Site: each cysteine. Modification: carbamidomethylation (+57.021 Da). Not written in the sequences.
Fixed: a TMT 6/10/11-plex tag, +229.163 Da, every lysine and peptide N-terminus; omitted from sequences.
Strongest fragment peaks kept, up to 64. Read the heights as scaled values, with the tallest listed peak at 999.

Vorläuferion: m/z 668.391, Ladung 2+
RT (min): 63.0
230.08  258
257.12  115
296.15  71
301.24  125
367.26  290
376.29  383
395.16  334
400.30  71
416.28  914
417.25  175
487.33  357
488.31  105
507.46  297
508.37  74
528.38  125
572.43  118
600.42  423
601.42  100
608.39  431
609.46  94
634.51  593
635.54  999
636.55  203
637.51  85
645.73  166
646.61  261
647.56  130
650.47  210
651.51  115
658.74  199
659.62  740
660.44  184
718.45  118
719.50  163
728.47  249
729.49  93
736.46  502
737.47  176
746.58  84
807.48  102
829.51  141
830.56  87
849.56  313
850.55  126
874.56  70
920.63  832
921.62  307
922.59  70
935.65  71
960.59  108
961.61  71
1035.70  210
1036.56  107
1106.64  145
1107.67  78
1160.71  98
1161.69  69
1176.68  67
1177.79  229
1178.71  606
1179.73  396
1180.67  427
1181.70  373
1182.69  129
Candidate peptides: {"ADAIQTMK": "very high, 99%"}
Molecular formula: C52[13C]8H104N12[15N]2O17S; Monoisotopic mass: 1334.7634 Da; Explained intensity: 51%; Observed mass: 1334.767 Da
Identified fragments: 416.28 -> b2 | 920.63 -> y6 | 659.62 -> precursor-H2O²⁺ | 736.46 -> y4 | 608.39 -> y3 | 600.42 -> b4 | 376.29 -> y1 | 487.33 -> b3 | 849.56 -> y5 | 921.62 -> y6 13C | 507.46 -> y2 | 728.47 -> b5 | 1035.70 -> y7 | 737.47 -> y4 13C | 417.25 -> b2 13C | 829.51 -> b6 | 850.55 -> y5 13C | 301.24 -> b1 | 572.43 -> a4 | 718.45 -> y4-H2O | 960.59 -> b7 | 1036.56 -> y7 13C | 488.31 -> b3 13C | 601.42 -> b4 13C | 609.46 -> y3 13C | 729.49 -> b5 13C | 830.56 -> b6 13C | 508.37 -> y2 13C | 961.61 -> b7 13C

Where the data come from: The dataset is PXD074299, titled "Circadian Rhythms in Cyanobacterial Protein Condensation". Sample from Synechococcus elongatus PCC 7942 = FACHB-805. Experimental condition: strain: PCC 7942; time: dusk; extract: insoluble pellet fraction. The peptides come from proteins digested with trypsin. Instrument: Orbitrap Fusion Lumos (fragmentation by CID). Fragment masses are of low resolution, good to about 0.5 m/z.